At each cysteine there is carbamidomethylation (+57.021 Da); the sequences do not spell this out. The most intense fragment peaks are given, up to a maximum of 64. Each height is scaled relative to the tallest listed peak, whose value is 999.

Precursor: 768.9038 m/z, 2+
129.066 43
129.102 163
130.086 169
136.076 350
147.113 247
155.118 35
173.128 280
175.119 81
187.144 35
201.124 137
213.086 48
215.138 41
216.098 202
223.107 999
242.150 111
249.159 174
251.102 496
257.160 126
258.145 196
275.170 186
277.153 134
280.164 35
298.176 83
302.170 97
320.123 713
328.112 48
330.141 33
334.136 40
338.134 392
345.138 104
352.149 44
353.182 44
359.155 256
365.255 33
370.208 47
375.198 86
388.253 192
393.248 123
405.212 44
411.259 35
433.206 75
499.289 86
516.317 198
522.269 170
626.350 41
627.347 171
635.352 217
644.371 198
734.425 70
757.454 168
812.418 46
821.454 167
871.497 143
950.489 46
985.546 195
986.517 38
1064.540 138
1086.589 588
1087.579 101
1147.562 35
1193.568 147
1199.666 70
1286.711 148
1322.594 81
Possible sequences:
* SYSITNNIQQIQK	99%
PTMs: none
Molecular formula: C66H109N19O23
Theoretical neutral mass: 1535.7944 Da
Bond coverage: 11 of 12
Annotation: 129.102: y1-18; 130.086: y1-17; 136.076: imm(Y); 147.113: y1; 173.128: SI-28 internal; 187.144: IT-28 internal; 201.124: SI internal; 215.138: IT internal; 223.107: a2; 242.150: IQ internal; 251.102: b2; 257.160: y2-18; 258.145: y2-17; 275.170: y2; 302.170: SIT internal; 320.123: b3-18; 330.141: TNN internal; 338.134: b3; 370.208: IQQ internal; 388.253: y3; 433.206: b4-18; 499.289: y4-17; 516.317: y4; 627.347: y5-17; 644.371: y5; 757.454: y6; 871.497: y7; 985.546: y8; 1086.589: y9; 1199.666: y10; 1286.711: y11
Looks chimeric with: TNEENESVLFAER/2 at m/z 769.36, with 175.119: y1; 216.098: b2; 345.138: b3; 375.198: y3; 522.269: y4; 635.352: y5; 821.454: y7; 950.489: y8; 1064.540: y9

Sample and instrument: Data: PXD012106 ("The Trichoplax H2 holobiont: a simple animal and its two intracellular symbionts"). Sample species: Trichoplax sp. H2. The sample: material: whole animals. The peptides result from digestion with trypsin. Measured on Q Exactive (HCD).